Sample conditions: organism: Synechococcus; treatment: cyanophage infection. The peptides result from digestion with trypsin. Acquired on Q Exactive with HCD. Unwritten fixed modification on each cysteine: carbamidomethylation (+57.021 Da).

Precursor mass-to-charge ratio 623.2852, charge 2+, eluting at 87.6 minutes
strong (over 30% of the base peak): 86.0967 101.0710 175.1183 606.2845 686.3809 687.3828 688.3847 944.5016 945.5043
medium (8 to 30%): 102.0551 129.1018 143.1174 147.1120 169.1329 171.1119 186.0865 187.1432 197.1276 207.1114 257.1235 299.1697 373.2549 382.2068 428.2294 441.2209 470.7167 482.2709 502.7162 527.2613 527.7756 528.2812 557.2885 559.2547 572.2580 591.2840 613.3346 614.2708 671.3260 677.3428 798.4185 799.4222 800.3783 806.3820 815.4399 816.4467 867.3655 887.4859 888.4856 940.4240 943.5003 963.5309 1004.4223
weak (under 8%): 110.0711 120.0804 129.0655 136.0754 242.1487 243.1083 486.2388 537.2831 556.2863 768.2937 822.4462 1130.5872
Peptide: AGLGM(ox)EVMHER, 99%
PTMs: oxidation on M5
Molecular formula: C50H84N16O17S2
Precursor error: -6.7 ppm
Share of listed intensity explained: 31%
Backbone bonds with an ion: 7 of 10
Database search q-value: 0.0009
Observed mass: 1244.556 Da
Annotation: y1 175.12, y3 441.22, y4 572.26, y5 671.33, y8 1004.42, y8(2+) 502.72, y9(2+) 559.25, b2 129.07, b3 242.15, b4 299.17, y8-CH4SO 940.42, y8-CH4SO(2+) 470.72, y9-CH4SO(2+) 527.26, b5-CH4SO 382.21, a2 101.07, precursor-CH4SO(2+) 591.28, immonium L/I 86.10, immonium E 102.06, immonium H 110.07